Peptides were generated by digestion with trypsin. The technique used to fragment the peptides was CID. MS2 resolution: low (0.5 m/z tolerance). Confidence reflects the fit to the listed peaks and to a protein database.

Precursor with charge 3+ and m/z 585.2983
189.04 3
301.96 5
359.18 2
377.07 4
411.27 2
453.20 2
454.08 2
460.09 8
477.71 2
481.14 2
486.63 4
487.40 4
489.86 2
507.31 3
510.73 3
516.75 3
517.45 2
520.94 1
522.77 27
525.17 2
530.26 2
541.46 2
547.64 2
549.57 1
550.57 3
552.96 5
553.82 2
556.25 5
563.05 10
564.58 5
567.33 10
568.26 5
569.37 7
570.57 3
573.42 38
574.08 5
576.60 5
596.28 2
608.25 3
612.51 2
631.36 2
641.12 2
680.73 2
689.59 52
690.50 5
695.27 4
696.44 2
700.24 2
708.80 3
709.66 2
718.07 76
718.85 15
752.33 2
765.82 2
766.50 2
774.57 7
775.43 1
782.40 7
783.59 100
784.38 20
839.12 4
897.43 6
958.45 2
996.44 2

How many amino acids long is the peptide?
A total of 17 residues.

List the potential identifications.
STMGPGVKVDSSTFNVK (99%)

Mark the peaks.
y15(2+) = 783.59, y14(2+) = 718.07, y13(2+) = 689.59, b12(2+) = 573.42, y15(3+) = 522.77, y10(2+) = 563.05, y7 = 782.40, y8 = 897.43, b4 = 377.07, y6 = 695.27, y4 = 507.31, y5 = 608.25, b2 = 189.04, y12(2+) = 641.12, y6 isotope = 696.44

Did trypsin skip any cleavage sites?
It contains 1, located after K8.

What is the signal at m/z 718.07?
The annotation at m/z 718.07 is y14(2+), which stands for the last 14 residues (GPGVKVDSSTFNVK), charge 2+.